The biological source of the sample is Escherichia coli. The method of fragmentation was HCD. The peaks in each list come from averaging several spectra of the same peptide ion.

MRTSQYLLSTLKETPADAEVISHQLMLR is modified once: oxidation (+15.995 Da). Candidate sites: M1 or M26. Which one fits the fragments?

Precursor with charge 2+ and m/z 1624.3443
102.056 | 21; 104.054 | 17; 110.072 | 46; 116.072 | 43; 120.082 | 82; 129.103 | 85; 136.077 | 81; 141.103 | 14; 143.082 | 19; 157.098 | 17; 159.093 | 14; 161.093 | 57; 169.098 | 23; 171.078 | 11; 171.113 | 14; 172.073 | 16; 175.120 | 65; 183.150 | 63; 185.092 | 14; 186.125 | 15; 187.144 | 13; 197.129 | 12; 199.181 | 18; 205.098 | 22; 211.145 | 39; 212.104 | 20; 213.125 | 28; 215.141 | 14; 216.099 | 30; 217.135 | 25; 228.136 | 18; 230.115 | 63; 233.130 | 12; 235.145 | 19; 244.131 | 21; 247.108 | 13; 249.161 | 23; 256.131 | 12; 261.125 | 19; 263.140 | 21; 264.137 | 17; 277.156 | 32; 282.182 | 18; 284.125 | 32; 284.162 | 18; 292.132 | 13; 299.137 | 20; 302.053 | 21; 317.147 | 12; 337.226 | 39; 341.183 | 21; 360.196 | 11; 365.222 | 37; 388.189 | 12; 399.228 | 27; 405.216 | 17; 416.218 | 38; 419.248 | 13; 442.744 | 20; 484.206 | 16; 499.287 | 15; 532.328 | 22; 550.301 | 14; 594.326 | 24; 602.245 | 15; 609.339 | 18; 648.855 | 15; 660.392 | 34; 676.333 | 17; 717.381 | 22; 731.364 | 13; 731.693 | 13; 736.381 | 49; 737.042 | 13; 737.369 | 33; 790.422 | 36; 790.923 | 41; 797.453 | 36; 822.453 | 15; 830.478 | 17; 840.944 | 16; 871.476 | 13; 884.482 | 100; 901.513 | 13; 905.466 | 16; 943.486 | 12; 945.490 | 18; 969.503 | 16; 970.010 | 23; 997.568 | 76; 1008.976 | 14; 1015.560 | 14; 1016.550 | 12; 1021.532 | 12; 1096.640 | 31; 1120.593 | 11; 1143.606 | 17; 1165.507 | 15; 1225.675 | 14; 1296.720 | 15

Site = M1; peptide = M(+15.99)RTSQYLLSTLKETPADAEVISHQLMLR. Evidence: y14++ at 790.422, y7 at 884.482 and y8 at 997.568. Fits M1. Does not fit M26.

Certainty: high
Fragment ions:
mz,ion
175.120,y1
419.248,y3
532.328,y4
660.392,y5
797.453,y6
884.482,y7
997.568,y8
1096.640,y9
1225.675,y10
1296.720,y11
790.422,y14++
840.944,y15++
905.466,y16++
969.503,y17++
284.125,internal-PAD
299.137,internal-TSQ-H2O
317.147,internal-TSQ
405.216,internal-QYL
484.206,internal-PADAE
102.056,immonium E
104.054,immonium M
110.072,immonium H
136.077,immonium Y
790.923,y14++ isotope
970.010,y17++ isotope